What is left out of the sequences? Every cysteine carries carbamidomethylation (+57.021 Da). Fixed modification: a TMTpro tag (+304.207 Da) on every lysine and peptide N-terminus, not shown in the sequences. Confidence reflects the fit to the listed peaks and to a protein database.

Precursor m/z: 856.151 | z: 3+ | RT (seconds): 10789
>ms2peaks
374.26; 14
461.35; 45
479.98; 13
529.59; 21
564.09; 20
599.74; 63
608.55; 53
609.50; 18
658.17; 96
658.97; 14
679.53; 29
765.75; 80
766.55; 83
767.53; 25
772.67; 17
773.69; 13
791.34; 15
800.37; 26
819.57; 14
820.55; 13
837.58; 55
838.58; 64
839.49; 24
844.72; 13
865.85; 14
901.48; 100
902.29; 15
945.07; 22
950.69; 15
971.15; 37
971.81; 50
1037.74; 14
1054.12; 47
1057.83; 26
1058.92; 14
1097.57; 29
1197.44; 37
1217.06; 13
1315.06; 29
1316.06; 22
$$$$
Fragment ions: 374.26: y3, 461.35: y4, 479.98: b5 2+, 529.59: b6 2+, 608.55: y5, 609.50: y5 M+1, 658.17: b9 2+, 679.53: y6, 765.75: b11 2+, 766.55: y7, 767.53: y7 M+1, 772.67: b4, 800.37: b12-H2O 2+, 819.57: y8-H2O, 837.58: y8, 865.85: b13 2+, 901.48: b14 2+, 950.69: y9, 971.15: b16-H2O 2+, 1037.74: y10, 1057.83: b6, 1058.92: b6 M+1, 1097.57: b18 2+, 1315.06: b9, 1316.06: b9 M+1
Best candidate: LLQLWVSAVQSSIASAFSQAR (very high, 99%)
Mods: only the fixed ones | Chemical formula: C110[13C]7H189N29[15N]2O33 | Monoisotopic mass: 2565.4240 Da | Share of listed intensity explained: 68% | Protein: Arf-GAP with coiled-coil, ANK repeat and PH domain-containing protein 1 (ACAP1, Q15027) | Protein positions: 347-367 | Species: Homo sapiens | Precursor neutral mass: 2565.431 Da

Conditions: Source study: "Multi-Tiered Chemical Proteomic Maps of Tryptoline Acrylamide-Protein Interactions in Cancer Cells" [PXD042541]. Origin (species): Homo sapiens. Sample details: strain: Ramos; material: cells. The digestion used trypsin. The fragmentation method was CID. Expect fragment mass errors of up to 0.5 m/z.